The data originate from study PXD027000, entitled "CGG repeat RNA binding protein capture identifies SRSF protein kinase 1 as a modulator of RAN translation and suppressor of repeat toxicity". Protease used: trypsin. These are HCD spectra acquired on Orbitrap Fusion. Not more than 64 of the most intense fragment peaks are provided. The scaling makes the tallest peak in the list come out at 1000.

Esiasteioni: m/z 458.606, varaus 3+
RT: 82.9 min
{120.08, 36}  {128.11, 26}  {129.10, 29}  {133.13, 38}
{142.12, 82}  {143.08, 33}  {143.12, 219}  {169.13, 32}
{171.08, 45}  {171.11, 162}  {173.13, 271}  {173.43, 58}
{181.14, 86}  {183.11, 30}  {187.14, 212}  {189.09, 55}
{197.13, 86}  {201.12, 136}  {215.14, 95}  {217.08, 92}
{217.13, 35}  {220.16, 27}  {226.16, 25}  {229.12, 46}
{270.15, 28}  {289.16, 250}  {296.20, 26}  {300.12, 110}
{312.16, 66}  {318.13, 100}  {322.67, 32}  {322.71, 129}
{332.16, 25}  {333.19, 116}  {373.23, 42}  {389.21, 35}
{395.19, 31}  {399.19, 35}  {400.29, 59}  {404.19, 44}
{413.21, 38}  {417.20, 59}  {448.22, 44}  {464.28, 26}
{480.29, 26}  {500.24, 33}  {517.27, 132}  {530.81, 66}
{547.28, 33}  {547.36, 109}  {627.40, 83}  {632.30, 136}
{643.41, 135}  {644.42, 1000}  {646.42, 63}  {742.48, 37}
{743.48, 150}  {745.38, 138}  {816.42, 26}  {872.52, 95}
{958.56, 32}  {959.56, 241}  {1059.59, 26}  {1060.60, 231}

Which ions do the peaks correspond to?
y1 +R[+6.0201] 181.14 | y3 +SK[+4.0251] 400.29 | y4 +F 547.36 | y5 +P 644.42 | y5^2+ 322.71 | y6 +V 743.48 | y7 +E 872.52 | y8 +S 959.56 | y8^2+ 480.29 | y9 +T 1060.60 | y9^2+ 530.81 | b2 +IT 215.14 | y5-NH3 627.40 | b2-H2O 197.13 | b3-H2O 296.20 | a2 187.14 | int. TS-H2O 171.08 | int. TV-CO 173.13 | int. TV-H2O 183.11 | int. TS 189.09 | int. TV 201.12 | int. SE 217.08 | int. SK[+4.0251] 220.16 | int. EV 229.12 | int. TSE-H2O 300.12 | int. TSE 318.13 | int. PFS 332.16 | int. TVTS 389.21 | int. SEVP 413.21 | int. VTSE 417.20 | int. PFSK[+4.0251] 464.28 | imm. F 120.08

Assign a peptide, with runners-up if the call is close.
ITVTSEVPFSK[+4.0251]R[+6.0201], probability 99%